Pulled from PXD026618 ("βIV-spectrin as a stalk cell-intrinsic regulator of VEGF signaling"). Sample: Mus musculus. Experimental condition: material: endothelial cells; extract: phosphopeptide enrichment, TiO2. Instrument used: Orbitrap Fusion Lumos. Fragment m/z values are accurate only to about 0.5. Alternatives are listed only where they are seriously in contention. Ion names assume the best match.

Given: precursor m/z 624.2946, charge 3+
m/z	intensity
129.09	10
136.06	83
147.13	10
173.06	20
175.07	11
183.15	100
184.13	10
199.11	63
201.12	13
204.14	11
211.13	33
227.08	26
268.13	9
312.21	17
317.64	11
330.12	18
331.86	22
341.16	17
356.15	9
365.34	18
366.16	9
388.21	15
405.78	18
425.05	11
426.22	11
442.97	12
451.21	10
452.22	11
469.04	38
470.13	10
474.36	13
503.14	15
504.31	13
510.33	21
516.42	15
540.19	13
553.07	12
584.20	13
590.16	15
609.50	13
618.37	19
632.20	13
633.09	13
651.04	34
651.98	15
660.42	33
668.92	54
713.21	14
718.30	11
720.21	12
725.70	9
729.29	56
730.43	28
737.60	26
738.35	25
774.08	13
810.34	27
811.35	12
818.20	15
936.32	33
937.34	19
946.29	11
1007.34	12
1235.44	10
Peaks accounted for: 147.13 (y1 +K), 204.14 (y2 +G), 341.16 (y3 +H), 469.04 (y4 +Q), 584.20 (y5 +D), 713.21 (y6 +E), 810.34 (y7 +P), 405.78 (y7²⁺), 553.07 (y10²⁺ +AGS(ph)), 227.08 (b2 +LI), 129.09 (y1-H2O), 451.21 (y4-H2O), 452.22 (y4-NH3), 936.32 (y9-H3PO4), 1007.34 (y10-H3PO4), 1235.44 (y13-H3PO4), 668.92 (y14-H3PO4²⁺), 199.11 (a2), 774.08 (y16-H3PO4²⁺ or y15²⁺), 470.13 (y4+i), 811.35 (y7+i), 937.34 (y9-H3PO4+i)
Top candidate: LIPITGGNAGS(ph)PEDQHGK (99%)
Modified residues: phosphorylation on S11; Calculated mass: 1869.8622 Da; Explained intensity: 34%; Bond coverage: 9 of 17; Neutral mass: 1869.862 Da